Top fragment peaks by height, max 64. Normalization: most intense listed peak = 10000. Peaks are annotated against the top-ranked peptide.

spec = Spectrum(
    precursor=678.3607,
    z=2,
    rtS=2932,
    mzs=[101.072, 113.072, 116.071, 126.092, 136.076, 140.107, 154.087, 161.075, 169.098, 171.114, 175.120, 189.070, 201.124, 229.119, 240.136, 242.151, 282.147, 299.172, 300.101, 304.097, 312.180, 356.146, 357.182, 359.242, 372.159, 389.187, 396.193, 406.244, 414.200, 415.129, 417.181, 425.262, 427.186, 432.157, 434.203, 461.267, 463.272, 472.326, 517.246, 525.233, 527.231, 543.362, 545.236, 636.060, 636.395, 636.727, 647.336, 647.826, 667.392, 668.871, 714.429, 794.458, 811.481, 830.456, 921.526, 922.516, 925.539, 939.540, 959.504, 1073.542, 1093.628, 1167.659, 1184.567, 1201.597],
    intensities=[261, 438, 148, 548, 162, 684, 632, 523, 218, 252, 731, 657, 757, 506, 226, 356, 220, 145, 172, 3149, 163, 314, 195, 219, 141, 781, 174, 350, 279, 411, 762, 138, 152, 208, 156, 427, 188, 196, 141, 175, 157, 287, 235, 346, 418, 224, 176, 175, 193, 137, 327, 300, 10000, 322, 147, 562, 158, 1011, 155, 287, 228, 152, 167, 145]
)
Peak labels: 175.12 y1 | 359.24 y2 | 472.33 y3 | 543.36 y4 | 714.43 y6 | 811.48 y7 | 406.24 y7 2+ | 939.54 y8 | 1167.66 y10 | 189.07 b2 | 304.10 b3 | 417.18 b4 | 545.24 b5 | 794.46 y7-NH3 | 922.52 y8-NH3 | 527.23 b5-H2O | 161.08 a2 | 389.19 a4 | 517.25 a5 | 201.12 internal DL-CO | 229.12 internal DL | 242.15 internal LQ | 299.17 internal NAL | 101.07 immonium Q
Match: GMDLQPGNALK[+56.0262]R (90%)
Mods: propionylation on K11
Molecular formula: C57H98N18O18S
Calculated monoisotopic mass: 1354.7027 Da
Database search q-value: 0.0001
Species: Homo sapiens
Precursor neutral mass: 1354.707 Da
Residues whose order the peaks leave open: G1-M2, G7-N8

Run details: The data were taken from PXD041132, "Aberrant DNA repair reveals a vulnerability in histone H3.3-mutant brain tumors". Sample: Homo sapiens. Experimental condition: strain: U2OS; material: cells (histone gel bands from total extract). Protein digestion was performed with trypsin. The spectra come from Q Exactive HF, and fragmentation was by HCD.